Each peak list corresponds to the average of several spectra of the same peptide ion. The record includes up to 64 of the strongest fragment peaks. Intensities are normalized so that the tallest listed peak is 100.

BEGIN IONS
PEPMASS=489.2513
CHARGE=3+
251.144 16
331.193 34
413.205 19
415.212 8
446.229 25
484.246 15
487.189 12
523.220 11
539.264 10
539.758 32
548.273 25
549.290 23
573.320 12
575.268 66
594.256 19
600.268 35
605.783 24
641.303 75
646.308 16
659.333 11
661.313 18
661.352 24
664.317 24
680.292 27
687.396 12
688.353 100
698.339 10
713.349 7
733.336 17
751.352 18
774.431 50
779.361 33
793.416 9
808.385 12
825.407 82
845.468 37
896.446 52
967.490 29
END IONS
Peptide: ALADQAAHIEAEAR (99%)
Modified residues: none
Calculated mass: 1464.7321 Da
Share of listed intensity explained: 57%
Cleavages seen: 9 of 13
Peaks accounted for:
* 251.14 = HI internal
* 413.21 = y7^2+
* 446.23 = y4
* 484.25 = y9^2+
* 539.26 = y10-18^2+
* 539.76 = y10-17^2+
* 548.27 = y10^2+
* 575.27 = y5
* 605.78 = y11^2+
* 641.30 = b7
* 646.31 = b13^2+
* 688.35 = y6
* 808.39 = y7-17
* 825.41 = y7
* 896.45 = y8
* 967.49 = y9

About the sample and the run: The biological source of the sample is Zea mays. Ion dissociation was performed by CID.